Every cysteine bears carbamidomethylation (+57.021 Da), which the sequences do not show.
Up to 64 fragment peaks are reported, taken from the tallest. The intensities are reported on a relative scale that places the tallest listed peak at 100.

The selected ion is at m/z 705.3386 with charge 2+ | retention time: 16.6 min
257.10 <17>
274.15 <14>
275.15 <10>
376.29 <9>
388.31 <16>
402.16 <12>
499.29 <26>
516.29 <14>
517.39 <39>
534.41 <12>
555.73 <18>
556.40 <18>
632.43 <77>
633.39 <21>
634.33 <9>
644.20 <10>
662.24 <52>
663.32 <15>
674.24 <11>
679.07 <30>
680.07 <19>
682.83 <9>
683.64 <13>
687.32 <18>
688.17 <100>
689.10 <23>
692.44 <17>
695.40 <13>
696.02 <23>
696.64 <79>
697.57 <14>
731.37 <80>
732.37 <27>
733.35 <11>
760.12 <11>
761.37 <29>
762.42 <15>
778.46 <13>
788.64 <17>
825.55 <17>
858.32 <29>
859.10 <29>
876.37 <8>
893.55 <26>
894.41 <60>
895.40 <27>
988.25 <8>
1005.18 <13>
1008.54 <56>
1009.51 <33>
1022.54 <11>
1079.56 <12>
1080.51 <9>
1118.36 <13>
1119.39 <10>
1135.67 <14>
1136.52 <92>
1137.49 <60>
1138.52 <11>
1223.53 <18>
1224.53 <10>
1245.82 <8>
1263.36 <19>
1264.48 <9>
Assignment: WSGANYVDELQK
Match confidence: 99%
Modifications: none; Explained intensity: 66%; Cleavages seen: 11 of 11; Order taken from the database: none
Assigned peaks: 274.15 = b2, 388.31 = y3, 402.16 = b4, 499.29 = b5-NH3 or y4-H2O, 516.29 = b5, 517.39 = y4, 632.43 = y5, 633.39 = y5 13C, 662.24 = b6-NH3, 663.32 = b6-NH3 13C, 679.07 = b6, 696.64 = parent-H2O^2+, 731.37 = y6, 732.37 = y6 13C, 761.37 = b7-NH3, 762.42 = b7-NH3 13C, 778.46 = b7, 876.37 = b8-NH3 or y7-H2O, 893.55 = b8, 894.41 = y7, 895.40 = y7 13C, 1008.54 = y8, 1009.51 = y8 13C, 1022.54 = b9, 1079.56 = y9, 1080.51 = y9 13C, 1135.67 = b10, 1136.52 = y10, 1137.49 = y10 13C, 1223.53 = y11, 1224.53 = y11 13C, 1263.36 = b11, 1264.48 = b11 13C

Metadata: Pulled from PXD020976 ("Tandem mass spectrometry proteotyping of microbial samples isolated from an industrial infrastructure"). Protease for the digest: trypsin. The measurements were made on LTQ Orbitrap. MS2 resolution: low (0.5 m/z tolerance).